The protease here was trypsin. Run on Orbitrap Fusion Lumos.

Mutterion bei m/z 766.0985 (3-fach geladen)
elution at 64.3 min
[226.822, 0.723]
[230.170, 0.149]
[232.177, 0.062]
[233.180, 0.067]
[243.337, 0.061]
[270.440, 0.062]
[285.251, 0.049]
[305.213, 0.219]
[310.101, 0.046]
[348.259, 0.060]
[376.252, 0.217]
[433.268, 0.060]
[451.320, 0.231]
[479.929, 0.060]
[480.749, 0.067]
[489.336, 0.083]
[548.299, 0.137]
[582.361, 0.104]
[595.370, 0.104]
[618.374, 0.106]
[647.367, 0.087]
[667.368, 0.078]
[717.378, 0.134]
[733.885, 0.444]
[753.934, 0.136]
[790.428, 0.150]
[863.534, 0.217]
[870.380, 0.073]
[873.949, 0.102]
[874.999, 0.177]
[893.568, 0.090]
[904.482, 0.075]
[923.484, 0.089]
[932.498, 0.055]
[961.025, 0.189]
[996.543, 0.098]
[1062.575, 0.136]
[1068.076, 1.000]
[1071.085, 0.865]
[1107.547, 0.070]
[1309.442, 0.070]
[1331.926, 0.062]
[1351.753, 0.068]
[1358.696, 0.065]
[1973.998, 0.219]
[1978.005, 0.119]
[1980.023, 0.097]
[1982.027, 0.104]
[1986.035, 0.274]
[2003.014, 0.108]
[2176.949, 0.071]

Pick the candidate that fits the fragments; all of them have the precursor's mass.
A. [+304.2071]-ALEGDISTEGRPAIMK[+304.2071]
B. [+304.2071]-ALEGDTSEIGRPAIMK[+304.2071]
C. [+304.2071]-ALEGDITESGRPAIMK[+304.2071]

B. Count the b and y ions that match: 12 for A, 14 for B and 12 for C.

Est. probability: 99%
Peak assignments: y1 451.320 | y2 582.361 | y5 863.534 | y8++ 595.370 | y11++ 753.934 | y14++ 904.482 | y15++ 961.025 | b1 376.252 | b2 489.336 | b3 618.374 | b5 790.428 | b8 1107.547 | b11++ 717.378 | b15++ 923.484 | a1 348.259 | intact tag 305.213